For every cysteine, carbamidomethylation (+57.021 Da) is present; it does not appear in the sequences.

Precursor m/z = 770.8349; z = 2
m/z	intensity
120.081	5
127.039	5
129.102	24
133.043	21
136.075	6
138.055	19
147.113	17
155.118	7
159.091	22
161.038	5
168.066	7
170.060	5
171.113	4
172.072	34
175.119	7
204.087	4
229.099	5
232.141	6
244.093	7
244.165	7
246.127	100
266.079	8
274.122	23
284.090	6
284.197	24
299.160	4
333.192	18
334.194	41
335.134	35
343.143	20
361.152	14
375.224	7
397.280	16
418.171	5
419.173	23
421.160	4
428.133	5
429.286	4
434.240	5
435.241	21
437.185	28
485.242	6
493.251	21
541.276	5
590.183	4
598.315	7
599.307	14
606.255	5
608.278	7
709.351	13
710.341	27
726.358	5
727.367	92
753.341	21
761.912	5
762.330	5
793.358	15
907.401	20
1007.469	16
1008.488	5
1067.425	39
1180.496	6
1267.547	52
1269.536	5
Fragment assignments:
175.119 → y1
232.141 → y2
493.251 → y4
608.278 → y5
793.358 → y7
907.401 → y8
1067.425 → y9
1267.547 → y11
274.122 → b2
361.152 → b3
343.143 → b3-H2O
133.043 → a1
246.127 → a2
120.081 → immonium F
What it could be: {"CISLCNGQDFNGR": "99%"}
Modifications: only the fixed ones; Elemental formula: C61H97N21O22S2; Mass error: -0.4 ppm; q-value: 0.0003; Protein: RRM domain-containing protein (NEMVEDRAFT_v1g240452, A7RSW7); Taxon: Nematostella vectensis; Order not shown by the fragments: C1-I2, G7-Q8, F10-N11

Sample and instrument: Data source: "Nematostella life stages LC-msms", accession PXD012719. Organism(s): Nematostella vectensis. The proteins were cleaved with trypsin. MS used: Q Exactive. Fragments with a clear isotope pattern were recalculated as singly charged ions.